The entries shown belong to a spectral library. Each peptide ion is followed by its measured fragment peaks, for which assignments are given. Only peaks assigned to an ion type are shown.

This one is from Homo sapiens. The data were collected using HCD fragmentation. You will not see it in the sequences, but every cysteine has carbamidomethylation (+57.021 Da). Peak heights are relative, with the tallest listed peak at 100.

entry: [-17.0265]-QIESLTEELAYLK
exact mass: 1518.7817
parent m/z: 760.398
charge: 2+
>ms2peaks
1166.624;14 (y10)
1148.618;4 (y10-H2O)
1079.593;19 (y9)
966.512;100 (y8)
948.504;4 (y8-H2O)
913.414;7 (b8)
895.405;5 (b8-H2O)
865.465;34 (y7)
766.359;10 (b7-H2O)
751.385;4 (prec-H2O^2)
736.422;25 (y6)
655.328;17 (b6)
637.315;13 (b6-H2O)
607.380;17 (y5)
574.814;9 (y10-H2O^2)
554.282;5 (b5)
536.271;21 (b5-H2O)
494.296;27 (y4)
473.225;5 (internal LTEE)
441.197;31 (b4)
423.260;35 (y3)
423.187;68 (b4-H2O)
413.203;11 (a4)
360.139;7 (internal TEE)
354.165;28 (b3)
348.190;4 (internal LAY)
336.153;6 (b3-H2O)
326.170;6 (a3)
302.171;5 (internal SLT)
284.159;7 (internal SLT-H2O)
260.196;24 (y2)
231.096;4 (internal TE)
225.123;44 (b2)
217.081;14 (internal ES)
215.139;5 (internal LT)
201.123;5 (internal SL)
199.071;29 (internal ES-H2O)
197.128;53 (a2)
189.087;5 (internal ES-CO)
173.128;11 (internal SL-CO)
147.112;34 (y1)
136.075;11 (imm(Y))
130.086;13 (y1-NH3)
129.102;11 (y1-H2O)
102.055;17 (imm(E))
P(correct): 0.99

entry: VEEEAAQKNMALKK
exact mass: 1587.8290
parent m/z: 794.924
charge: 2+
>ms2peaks
1360.719;12 (y12)
1314.624;30 (b12)
1231.667;9 (y11)
1201.560;27 (b11)
1102.642;29 (y10)
1031.599;47 (y9)
960.560;10 (y8)
832.511;24 (y7)
786.914;38 (prec-NH3^2 M+1)
786.413;29 (prec-NH3^2)
785.920;11 (prec-H2O^2)
745.388;34 (y13^2)
704.415;32 (y6)
680.872;51 (y12^2)
671.858;8 (y12-H2O^2)
616.347;12 (y11^2)
558.239;20 (b5)
557.258;7 (b10-NH3^2)
487.206;10 (b4)
388.291;12 (y3)
358.162;8 (b3)
275.209;38 (y2)
259.093;21 (internal EE)
242.186;8 (internal LK)
229.118;41 (b2)
201.124;35 (a2)
147.113;28 (y1)
129.102;100 (y1-H2O)
P(correct): 0.99